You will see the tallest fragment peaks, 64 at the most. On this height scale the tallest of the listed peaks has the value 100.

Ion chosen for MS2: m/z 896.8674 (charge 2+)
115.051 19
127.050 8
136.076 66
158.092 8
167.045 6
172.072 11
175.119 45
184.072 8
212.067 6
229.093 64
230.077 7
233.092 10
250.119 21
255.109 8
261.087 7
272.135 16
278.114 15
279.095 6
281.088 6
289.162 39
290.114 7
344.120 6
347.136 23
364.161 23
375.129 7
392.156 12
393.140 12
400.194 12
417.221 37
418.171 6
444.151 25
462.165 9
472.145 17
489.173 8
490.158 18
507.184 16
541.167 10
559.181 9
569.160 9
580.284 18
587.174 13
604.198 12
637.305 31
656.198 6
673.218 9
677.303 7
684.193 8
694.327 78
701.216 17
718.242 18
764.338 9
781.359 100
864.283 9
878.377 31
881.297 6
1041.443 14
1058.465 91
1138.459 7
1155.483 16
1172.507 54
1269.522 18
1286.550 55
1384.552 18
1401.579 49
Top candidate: GGNYDNNYNSGGYQNR
ID confidence: firm
Modified residues: none | Mass error: +0.3 ppm | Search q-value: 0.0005 | Measured neutral mass: 1791.720 Da
Fragment ions: 115.05 b2, 136.08 imm(Y), 158.09 y1-NH3, 172.07 GN internal, 175.12 y1, 212.07 b3-NH3, 229.09 b3, 230.08 DN internal, 250.12 NY-CO internal, 272.14 y2-NH3, 278.11 NY internal, 289.16 y2, 344.12 DNN internal, 364.16 a4, 375.13 b4-NH3, 392.16 b4, 393.14 NYD internal, 400.19 y3-NH3, 417.22 y3, 489.17 b5-H2O, 490.16 b5-NH3, 507.18 b5, 580.28 y4, 604.20 b6-NH3, 637.31 y5, 677.30 y6-NH3, 694.33 y6, 718.24 b7-NH3, 764.34 y7-NH3, 781.36 y7, 878.38 y8-NH3, 1041.44 y9-NH3, 1058.47 y9, 1155.48 y10-NH3, 1172.51 y10, 1269.52 y11-NH3, 1286.55 y11, 1384.55 y12-NH3, 1401.58 y12

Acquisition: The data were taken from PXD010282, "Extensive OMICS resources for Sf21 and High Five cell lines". The study covers Spodoptera frugiperda and Trichoplusia ni. Sample details: strain: Sf21; material: cells; extract: tryptic peptides, high pH reversed-phase prefractionated; method: MaxQuant Andromeda peak list, HCD FTMS. Protein cleavage by trypsin. These are deconvoluted peaks, so an ion of higher charge, the precursor included, can appear at its 1+ m/z.